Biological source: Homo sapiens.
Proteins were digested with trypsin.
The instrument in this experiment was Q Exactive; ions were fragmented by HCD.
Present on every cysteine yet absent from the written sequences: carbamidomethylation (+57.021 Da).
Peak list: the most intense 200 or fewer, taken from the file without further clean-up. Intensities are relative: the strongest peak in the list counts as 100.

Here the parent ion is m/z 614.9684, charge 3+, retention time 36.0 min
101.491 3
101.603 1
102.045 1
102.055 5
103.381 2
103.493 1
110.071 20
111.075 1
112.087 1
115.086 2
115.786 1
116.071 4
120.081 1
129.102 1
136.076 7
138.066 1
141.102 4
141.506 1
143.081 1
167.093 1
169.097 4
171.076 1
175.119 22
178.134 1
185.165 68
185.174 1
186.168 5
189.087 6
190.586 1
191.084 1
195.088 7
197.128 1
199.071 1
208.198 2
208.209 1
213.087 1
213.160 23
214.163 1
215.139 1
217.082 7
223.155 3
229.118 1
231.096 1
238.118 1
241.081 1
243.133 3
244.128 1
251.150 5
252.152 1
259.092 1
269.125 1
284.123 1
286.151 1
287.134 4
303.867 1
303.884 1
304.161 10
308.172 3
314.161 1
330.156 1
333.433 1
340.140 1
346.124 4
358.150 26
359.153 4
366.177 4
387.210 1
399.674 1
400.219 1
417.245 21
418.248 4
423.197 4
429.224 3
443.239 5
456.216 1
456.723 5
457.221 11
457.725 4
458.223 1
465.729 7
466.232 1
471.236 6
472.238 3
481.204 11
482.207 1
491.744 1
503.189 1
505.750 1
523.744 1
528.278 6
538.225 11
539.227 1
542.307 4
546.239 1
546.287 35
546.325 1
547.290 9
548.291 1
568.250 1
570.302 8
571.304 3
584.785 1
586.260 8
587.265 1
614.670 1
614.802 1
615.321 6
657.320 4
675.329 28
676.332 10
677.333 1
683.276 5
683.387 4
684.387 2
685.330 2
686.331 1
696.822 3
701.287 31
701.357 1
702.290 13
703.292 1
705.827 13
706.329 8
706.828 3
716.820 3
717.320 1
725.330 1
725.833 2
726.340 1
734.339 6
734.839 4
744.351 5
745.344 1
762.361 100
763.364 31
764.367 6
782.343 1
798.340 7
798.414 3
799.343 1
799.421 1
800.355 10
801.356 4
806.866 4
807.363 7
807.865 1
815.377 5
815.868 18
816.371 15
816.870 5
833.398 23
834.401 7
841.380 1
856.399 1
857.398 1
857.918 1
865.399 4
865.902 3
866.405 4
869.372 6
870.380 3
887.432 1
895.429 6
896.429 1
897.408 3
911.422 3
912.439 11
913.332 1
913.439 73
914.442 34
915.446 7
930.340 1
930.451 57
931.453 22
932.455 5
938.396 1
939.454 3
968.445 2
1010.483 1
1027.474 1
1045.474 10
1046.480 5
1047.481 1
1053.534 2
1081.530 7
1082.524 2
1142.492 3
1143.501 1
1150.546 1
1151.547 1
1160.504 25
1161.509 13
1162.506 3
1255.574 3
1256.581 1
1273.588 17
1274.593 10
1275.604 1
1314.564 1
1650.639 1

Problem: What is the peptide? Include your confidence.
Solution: {"IVYGHLDDPASQ(deam)EIER": "almost certain"}

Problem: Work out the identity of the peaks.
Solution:
102.055,Imm-E
110.071,Imm-H
111.075,Imm-H 13C
112.087,Imm-R-NH3
136.076,Imm-Y
141.102,int. PA-CO
167.093,int. GH-CO
169.097,int. PA
175.119,y1
185.165,a2
186.168,a2 13C
189.087,int. SQ(deam)-CO
195.088,int. GH
199.071,int. SQ(deam)-H2O
213.087,int. DP
213.160,b2
214.163,b2 13C
215.139,int. EI-CO
217.082,int. SQ(deam)
223.155,int. HL-CO
229.118,int. LD
231.096,int. Q(deam)E-CO
241.081,int. Q(deam)E-H2O
243.133,int. EI
251.150,int. HL
252.152,int. HL 13C
259.092,int. Q(deam)E
284.123,int. DPA
286.151,y2-H2O
287.134,y2-NH3
304.161,y2
308.172,int. GHL
346.124,int. SQ(deam)E
358.150,int. YGH
359.153,int. YGH 13C
366.177,int. HLD
400.219,y3-NH3
417.245,y3
418.248,y3 13C
423.197,int. GHLD
456.723,y8-H2O^2
457.221,b8^2
457.725,b8^2 13C
458.223,b8^2 13C2
465.729,y8^2
466.232,y8^2 13C
471.236,int. YGHL
472.238,int. YGHL 13C
481.204,int. HLDD
482.207,int. HLDD 13C
505.750,b9^2
528.278,y4-H2O
542.307,a5
546.287,y4
547.290,y4 13C
548.291,y4 13C2
570.302,b5
571.304,b5 13C
584.785,b11^2
657.320,y5-H2O
675.329,y5
676.332,y5 13C
677.333,y5 13C2
683.387,b6
684.387,b6 13C
696.822,y12-H2O^2
705.827,y12^2
706.329,y12^2 13C
706.828,y12^2 13C2
725.330,y13-H2O^2
725.833,y13-H2O^2 13C
726.340,y13-H2O^2 13C2
734.339,y13^2
734.839,y13^2 13C
744.351,y6-H2O
762.361,y6
763.364,y6 13C
764.367,y6 13C2
798.414,b7
799.421,b7 13C
806.866,y14-H2O^2
807.363,y14-NH3^2
807.865,y14-NH3^2 13C
815.868,y14^2
816.371,y14^2 13C
816.870,y14^2 13C2
833.398,y7
834.401,y7 13C
856.399,y15-H2O^2
865.399,y15^2
865.902,y15^2 13C
866.405,y15^2 13C2
895.429,b8-H2O
896.429,b8-H2O 13C
912.439,y8-H2O
913.439,b8
914.442,b8 13C
915.446,b8 13C2
930.451,y8
931.453,y8 13C
932.455,y8 13C2
1010.483,b9
1027.474,y9-H2O
1045.474,y9
1046.480,y9 13C
1047.481,y9 13C2
1053.534,a10
1081.530,b10
1082.524,b10 13C
1142.492,y10-H2O
1143.501,y10-H2O 13C
1150.546,b11-H2O
1151.547,b11-H2O 13C
1160.504,y10
1161.509,y10 13C
1162.506,y10 13C2
1255.574,y11-H2O
1256.581,y11-H2O 13C
1273.588,y11
1274.593,y11 13C
1275.604,y11 13C2

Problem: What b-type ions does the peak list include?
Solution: b2, b5, b6, b7, b8, b9, b10 and b11.

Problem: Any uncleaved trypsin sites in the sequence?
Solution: Missed sites: 0.